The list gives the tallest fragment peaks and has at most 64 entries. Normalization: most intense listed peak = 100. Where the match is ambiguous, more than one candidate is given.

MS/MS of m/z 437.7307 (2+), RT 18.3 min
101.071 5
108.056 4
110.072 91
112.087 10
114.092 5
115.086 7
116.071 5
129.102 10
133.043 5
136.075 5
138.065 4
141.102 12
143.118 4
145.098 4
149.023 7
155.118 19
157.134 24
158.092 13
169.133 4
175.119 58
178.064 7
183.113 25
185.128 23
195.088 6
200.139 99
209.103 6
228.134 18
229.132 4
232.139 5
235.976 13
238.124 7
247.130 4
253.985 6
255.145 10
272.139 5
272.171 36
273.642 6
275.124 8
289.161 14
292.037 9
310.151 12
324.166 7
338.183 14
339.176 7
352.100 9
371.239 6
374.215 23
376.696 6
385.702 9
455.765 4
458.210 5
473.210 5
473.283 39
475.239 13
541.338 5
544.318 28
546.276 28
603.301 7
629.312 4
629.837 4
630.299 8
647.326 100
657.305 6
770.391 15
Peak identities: 175.119 is y1, 338.183 is y2, 475.239 is y3, 546.276 is y4, 273.642 is y4++, 647.326 is y5, 324.166 is y5++, 228.134 is b2, 158.092 is y1-NH3, 458.210 is y3-NH3, 629.312 is y5-H2O, 630.299 is y5-NH3, 200.139 is a2, 209.103 is internal-AH, 310.151 is internal-TAH, 110.072 is immonium H, 112.087 is immonium R-NH3, 136.075 is immonium Y
Likeliest peptide: NITAHYR (98%)
Explained intensity: 51%; Cleavages seen: 5 of 6; Order not fixed by the main ion series: N1-I2

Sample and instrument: enzyme=trypsin. Data were collected with HCD fragmentation on Q Exactive HF.